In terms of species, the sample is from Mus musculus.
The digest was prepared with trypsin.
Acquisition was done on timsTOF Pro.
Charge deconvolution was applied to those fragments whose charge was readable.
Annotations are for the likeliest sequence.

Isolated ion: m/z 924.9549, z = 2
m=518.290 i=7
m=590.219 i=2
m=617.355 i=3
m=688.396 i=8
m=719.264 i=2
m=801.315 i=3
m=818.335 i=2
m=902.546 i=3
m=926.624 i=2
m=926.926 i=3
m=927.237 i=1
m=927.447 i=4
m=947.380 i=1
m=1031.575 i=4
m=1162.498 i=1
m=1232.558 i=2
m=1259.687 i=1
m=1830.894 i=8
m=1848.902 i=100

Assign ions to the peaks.
518.29 -> y4, 590.22 -> b5, 617.36 -> y5, 688.40 -> y6, 719.26 -> b6, 801.32 -> b7-NH3, 818.34 -> b7, 902.55 -> y7, 947.38 -> b8, 1031.58 -> y8, 1232.56 -> b10, 1259.69 -> y10, 1848.90 -> precursor

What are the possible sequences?
VC[Carbamidomethyl]NSEEVEK[hydroxyisobutyryl]AVETIR
Match probability: 0.90

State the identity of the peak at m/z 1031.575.
The peak at m/z 1031.575 is assigned to y8, which represents the last 8 residues (EKAVETIR), charge 1+.

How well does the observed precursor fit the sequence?
Calculated m/z 924.9540 implies an error of +0.9 ppm.

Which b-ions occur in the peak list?
b5, b6, b7, b8 and b10.